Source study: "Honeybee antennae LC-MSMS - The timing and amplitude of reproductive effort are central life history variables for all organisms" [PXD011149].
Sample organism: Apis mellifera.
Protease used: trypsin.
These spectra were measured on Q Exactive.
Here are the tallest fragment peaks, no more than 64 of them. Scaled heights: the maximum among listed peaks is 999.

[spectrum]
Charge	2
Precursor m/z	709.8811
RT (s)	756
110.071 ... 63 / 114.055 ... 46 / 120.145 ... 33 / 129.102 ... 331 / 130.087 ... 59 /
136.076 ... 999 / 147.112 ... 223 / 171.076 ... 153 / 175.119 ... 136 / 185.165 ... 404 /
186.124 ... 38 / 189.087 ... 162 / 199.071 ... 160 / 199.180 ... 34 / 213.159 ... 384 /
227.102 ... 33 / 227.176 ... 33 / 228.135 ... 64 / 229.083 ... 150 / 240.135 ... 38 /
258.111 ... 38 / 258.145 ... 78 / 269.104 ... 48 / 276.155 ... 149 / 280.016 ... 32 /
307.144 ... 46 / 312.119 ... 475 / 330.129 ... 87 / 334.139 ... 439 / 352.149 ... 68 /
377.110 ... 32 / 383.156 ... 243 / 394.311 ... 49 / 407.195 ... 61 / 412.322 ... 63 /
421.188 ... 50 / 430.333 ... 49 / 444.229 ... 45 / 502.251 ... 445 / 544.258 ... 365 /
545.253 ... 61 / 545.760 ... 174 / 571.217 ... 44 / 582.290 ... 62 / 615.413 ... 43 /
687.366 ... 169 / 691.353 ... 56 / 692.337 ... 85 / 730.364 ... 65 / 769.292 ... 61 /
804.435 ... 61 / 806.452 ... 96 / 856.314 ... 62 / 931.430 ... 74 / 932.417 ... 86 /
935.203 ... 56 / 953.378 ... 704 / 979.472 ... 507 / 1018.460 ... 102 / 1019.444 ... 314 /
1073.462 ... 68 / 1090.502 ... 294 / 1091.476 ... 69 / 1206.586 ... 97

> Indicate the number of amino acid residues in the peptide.
Number of residues: 12.

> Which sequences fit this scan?
VIVQYEGKPEEK
Reliability: 99%

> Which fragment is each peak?
129.10 (y(1)-H2O), 130.09 (y(1)-NH3), 136.08 (Imm-Y), 147.11 (y(1)), 185.17 (a(2)), 186.12 (internal-GK), 213.16 (b(2)), 227.10 (internal-PE), 228.14 (internal-VQ), 258.15 (y(2)-H2O), 276.16 (y(2)), 502.25 (y(4)), 545.76 (y(9)-NH3++), 687.37 (y(6)), 979.47 (y(8)), 1090.50 (y(9)-NH3), 1206.59 (y(10))

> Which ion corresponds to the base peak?
m/z 136.076 is assigned as Imm-Y, that is, the immonium ion of tyrosine.